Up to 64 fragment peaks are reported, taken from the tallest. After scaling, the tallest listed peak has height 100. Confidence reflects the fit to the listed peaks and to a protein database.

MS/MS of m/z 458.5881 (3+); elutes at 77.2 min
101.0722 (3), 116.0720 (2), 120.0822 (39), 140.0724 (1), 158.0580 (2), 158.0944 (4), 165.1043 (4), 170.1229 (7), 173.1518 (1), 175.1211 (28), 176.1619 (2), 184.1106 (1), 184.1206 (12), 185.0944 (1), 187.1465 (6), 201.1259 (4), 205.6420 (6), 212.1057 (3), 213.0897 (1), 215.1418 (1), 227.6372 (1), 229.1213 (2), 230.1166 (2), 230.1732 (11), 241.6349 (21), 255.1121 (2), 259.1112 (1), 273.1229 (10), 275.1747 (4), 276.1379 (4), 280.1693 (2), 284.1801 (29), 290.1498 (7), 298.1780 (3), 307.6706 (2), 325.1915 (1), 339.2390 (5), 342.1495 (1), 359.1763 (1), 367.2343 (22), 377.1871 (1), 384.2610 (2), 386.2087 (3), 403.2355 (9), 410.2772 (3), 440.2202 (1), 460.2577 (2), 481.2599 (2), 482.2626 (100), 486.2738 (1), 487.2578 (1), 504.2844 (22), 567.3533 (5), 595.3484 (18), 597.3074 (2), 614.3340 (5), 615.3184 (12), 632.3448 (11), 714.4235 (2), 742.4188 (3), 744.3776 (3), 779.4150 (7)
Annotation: 482.2626 is b2; 120.0822 is F immonium; 175.1211 is y1; 367.2343 is b1; 504.2844 is y4; 241.6349 is b2(2+); 595.3484 is b3; 615.3184 is y5-17; 184.1206 is b1(2+); 632.3448 is y5; 230.1732 is whole tag; 273.1229 is y2-17; 403.2355 is y3; 779.4150 is y6; 290.1498 is y2; 187.1465 is TL-28 internal; 567.3533 is a3; 339.2390 is a1; 614.3340 is y5-18; 158.0944 is y1-17; 201.1259 is DI-28 internal; 276.1379 is FQ internal; 742.4188 is b4; 212.1057 is QT-18 internal; 386.2087 is y3-17; 298.1780 is b3(2+); 101.0722 is Q immonium; 307.6706 is y5-18(2+); 230.1166 is QT internal; 714.4235 is a4; 229.1213 is DI internal; 487.2578 is y4-17; 215.1418 is TL internal; 486.2738 is y4-18; 359.1763 is FQT-18 internal; 377.1871 is FQT internal
Match: (+229.16)-HDIFQTLDR, high
Modified residues: a TMT 6/10/11-plex tag on the N-terminus; Precursor error: +8.9 ppm; Neutral mass: 1372.742 Da

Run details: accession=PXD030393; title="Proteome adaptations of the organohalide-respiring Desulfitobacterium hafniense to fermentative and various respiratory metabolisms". Organism(s): Desulfitobacterium hafniense DCB-2. Conditions of this sample: strain: DCB-2; material: cells; extract: OFF-Gel peptide fraction; fraction: 04. Proteins were subjected to digestion with trypsin. Mass spectrometer: Orbitrap Fusion Lumos. Fragmentation method: HCD.